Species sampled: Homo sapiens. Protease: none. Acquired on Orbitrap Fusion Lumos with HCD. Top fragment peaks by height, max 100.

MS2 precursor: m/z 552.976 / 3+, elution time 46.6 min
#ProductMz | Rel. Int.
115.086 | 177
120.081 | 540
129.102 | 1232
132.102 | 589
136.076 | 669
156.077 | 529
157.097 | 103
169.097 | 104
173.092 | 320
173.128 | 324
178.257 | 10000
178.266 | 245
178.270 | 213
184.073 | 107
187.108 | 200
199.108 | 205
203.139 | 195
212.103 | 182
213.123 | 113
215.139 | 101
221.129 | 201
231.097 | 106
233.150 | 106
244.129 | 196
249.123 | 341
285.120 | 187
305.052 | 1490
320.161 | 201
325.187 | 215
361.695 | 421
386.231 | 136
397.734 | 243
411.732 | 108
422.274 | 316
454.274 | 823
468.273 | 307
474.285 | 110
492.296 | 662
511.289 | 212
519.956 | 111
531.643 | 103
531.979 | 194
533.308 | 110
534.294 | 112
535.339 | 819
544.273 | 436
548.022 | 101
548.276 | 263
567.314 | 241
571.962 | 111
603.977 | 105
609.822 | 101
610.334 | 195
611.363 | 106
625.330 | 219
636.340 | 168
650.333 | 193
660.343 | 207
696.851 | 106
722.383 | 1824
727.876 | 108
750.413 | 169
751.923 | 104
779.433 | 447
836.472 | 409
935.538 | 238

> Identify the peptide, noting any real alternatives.
VGYKKM[Oxidation]VLPNLLEH
Posterior probability: 0.99

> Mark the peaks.
m/z 722.383: y6
m/z 129.102: a2
m/z 136.076: Y immonium
m/z 156.077: y1
m/z 779.433: y13++
m/z 361.695: y6++
m/z 468.273: b8++
m/z 567.314: int(PNLLE)
m/z 935.538: b8
m/z 625.330: y5
m/z 325.187: int(LPN)
m/z 511.289: y4
m/z 320.161: b3
m/z 531.979: prec-CH4SO+++ iso1
m/z 285.120: y2
m/z 519.956: y13+++
m/z 411.732: b7++
m/z 157.097: b2
m/z 531.643: prec-CH4SO+++